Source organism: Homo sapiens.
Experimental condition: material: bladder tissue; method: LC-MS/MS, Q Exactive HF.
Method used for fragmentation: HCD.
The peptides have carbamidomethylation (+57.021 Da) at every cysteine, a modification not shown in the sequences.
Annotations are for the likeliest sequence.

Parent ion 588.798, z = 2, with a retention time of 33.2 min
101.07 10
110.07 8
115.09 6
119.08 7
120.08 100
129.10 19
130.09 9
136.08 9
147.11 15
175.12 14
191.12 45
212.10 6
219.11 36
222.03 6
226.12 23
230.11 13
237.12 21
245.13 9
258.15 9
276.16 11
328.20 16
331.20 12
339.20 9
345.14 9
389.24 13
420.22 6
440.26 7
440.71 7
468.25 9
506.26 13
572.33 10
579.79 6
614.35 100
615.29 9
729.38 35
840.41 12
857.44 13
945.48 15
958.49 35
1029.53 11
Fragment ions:
147.11: y(1)
276.16: y(2)
389.24: y(3)
614.35: y(5)
729.38: y(6)
857.44: y(7)
958.49: y(8)
1029.53: y(9)
219.11: b(2)
129.10: y(1)-H2O
130.09: y(1)-NH3
258.15: y(2)-H2O
840.41: y(7)-NH3
420.22: y(7)-H2O++
506.26: y(9)-H2O++
191.12: a(2)
579.79: precursor-H2O++
212.10: TQ-H2O internal
226.12: PQ internal
230.11: TQ internal
339.20: PQI internal
345.14: TQD internal
468.25: PQIE internal
101.07: immonium Q
120.08: immonium F
Ranked matches: {"FATQDPQIEK": "99%"}
Mods: none
Elemental formula: C52H81N13O18
Calculated mass: 1175.5823 Da
Cleavages seen: 8 of 9
Protein match: Estradiol 17-beta-dehydrogenase 11 (HSD17B11, Q8NBQ5)
Species: Homo sapiens
Observed mass: 1175.581 Da
Order not fixed by the main ion series: P6-Q7